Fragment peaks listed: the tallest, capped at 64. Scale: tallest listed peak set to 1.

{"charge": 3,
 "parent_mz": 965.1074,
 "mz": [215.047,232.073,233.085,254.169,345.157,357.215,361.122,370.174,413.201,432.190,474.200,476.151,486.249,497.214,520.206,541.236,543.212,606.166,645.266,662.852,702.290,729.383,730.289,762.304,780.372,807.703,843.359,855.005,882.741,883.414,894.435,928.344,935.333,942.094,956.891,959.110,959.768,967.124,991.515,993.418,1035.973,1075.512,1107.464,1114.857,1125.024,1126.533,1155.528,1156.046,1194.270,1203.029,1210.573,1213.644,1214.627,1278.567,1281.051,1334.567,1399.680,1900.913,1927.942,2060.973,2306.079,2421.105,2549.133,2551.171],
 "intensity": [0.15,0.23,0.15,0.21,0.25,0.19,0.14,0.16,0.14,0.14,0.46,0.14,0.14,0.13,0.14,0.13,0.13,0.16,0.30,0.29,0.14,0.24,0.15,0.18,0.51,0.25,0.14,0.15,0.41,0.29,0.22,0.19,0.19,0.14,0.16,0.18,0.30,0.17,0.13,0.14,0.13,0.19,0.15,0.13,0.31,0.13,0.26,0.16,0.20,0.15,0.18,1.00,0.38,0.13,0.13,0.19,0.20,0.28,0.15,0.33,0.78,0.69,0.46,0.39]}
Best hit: AC[Carbamidomethyl]IENGTSC[Carbamidomethyl]IDIC[Carbamidomethyl]GEPQFLELMHAK (0.99)
Precursor error: +3.1 ppm | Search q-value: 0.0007 | From protein: Saccharopine dehydrogenase-like oxidoreductase (Sccpdh, Q8R127) | Taxon: Mus musculus
Ion assignments:
232.073,b2
345.157,b3
474.200,b4
486.249,y4
645.266,b6
662.852,y11-H2O 2+
780.372,y13 2+
894.435,y15 2+
959.110,p-H2O 3+
1125.024,y19 2+
1210.573,y21 2+
1213.644,y10
1334.567,b12
1399.680,y12
1900.913,y16
2060.973,y17
2306.079,y20
2549.133,y22

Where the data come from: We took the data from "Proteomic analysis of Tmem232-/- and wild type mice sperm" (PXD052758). Species of origin: Mus musculus. Sample details: material: sperm from caudal epididymis; time: 8 weeks old; multiplexed genotypes: Tmem232 knockout and wild type. enzyme=trypsin. The measurements were made on timsTOF Pro. Peaks come from MaxQuant's processed lists, in which most multiply charged fragments are given as 1+.